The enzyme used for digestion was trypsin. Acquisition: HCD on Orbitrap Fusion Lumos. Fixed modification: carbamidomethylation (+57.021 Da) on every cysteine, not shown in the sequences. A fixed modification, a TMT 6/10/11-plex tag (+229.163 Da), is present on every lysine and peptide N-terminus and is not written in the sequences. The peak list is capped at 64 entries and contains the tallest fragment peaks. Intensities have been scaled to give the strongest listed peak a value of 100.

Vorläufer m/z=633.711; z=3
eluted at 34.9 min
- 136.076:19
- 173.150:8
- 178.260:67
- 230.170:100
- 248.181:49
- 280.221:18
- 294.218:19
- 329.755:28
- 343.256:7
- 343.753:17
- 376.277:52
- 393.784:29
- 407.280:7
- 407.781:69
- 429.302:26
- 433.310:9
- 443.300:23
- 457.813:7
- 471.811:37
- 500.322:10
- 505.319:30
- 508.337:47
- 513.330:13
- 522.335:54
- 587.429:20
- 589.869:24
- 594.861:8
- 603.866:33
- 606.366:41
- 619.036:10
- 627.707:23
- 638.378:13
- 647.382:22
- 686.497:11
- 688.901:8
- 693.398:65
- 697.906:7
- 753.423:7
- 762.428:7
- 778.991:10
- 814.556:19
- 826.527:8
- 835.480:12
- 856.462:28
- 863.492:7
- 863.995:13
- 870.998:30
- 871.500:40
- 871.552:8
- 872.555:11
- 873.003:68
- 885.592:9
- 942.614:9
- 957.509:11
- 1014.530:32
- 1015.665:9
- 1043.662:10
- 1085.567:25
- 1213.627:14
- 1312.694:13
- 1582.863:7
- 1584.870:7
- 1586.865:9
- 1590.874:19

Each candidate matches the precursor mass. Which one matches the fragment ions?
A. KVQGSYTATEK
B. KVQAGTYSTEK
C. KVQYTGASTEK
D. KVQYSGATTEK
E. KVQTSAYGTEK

Option B, KVQAGTYSTEK.

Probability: 99%
Assignments:
m/z 230.170: cleaved tag
m/z 407.781: b3++
m/z 693.398: y4+
m/z 522.335: b6++
m/z 376.277: y1+
m/z 606.366: y3+
m/z 471.811: b5++
m/z 603.866: b7++
m/z 1014.530: y7+
m/z 505.319: y2+
m/z 856.462: y5+
m/z 1085.567: y8+
m/z 627.707: p-H2O+++
m/z 443.300: b4++
m/z 647.382: b8++
m/z 587.429: b1+
m/z 294.218: b1++
m/z 814.556: b3+
m/z 136.076: Imm-Y
m/z 343.753: b2++
m/z 1213.627: y9+
m/z 513.330: b6-H2O++
m/z 638.378: b8-H2O++
m/z 1312.694: y10+
m/z 686.497: b2+
m/z 957.509: y6+
m/z 1043.662: b6+
m/z 1015.665: a6+
m/z 885.592: b4+
m/z 942.614: b5+
m/z 688.901: b9-H2O++
m/z 594.861: b7-H2O++
m/z 697.906: b9++
m/z 762.428: b10++
m/z 753.423: b10-H2O++